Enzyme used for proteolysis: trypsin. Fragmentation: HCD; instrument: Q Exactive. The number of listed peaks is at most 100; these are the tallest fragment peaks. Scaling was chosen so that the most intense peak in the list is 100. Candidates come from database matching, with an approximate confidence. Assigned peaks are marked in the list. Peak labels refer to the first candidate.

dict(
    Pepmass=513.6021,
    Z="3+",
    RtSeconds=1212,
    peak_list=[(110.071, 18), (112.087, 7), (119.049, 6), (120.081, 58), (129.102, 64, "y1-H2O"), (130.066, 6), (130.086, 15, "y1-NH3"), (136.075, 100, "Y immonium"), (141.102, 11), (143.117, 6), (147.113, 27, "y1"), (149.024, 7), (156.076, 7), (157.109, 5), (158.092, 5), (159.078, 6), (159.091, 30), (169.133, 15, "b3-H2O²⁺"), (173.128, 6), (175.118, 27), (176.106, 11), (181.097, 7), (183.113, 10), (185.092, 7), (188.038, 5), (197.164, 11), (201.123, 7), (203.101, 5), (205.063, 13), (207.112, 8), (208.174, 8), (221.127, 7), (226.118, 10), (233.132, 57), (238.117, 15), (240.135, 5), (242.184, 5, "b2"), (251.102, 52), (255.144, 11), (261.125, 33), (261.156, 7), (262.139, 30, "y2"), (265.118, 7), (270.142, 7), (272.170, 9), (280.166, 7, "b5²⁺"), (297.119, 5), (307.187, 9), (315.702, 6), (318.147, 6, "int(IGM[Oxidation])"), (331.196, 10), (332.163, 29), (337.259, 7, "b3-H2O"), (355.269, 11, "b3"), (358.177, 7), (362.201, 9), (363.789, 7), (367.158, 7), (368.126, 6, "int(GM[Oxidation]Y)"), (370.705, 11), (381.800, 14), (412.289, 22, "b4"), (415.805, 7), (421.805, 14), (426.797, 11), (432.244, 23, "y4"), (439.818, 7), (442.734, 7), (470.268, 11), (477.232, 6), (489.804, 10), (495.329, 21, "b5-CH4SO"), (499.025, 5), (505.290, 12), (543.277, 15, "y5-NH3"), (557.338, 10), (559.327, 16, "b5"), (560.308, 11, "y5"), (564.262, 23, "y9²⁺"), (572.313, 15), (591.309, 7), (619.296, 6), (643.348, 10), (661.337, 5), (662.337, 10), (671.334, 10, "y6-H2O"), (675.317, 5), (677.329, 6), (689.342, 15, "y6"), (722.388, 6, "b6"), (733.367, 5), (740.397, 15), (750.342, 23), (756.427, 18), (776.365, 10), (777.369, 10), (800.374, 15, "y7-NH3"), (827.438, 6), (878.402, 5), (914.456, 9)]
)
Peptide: KLIGM[Oxidation]YQEQGIDK (almost certain, 99%)
PTMs: oxidation on M5; Chemical formula: C67H111N17O22S; Monoisotopic mass: 1537.7810 Da; Precursor mass error: +2.2 ppm; Intensity explained: 34%; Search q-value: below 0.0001; Order taken from the database: K1-L2, G10-I11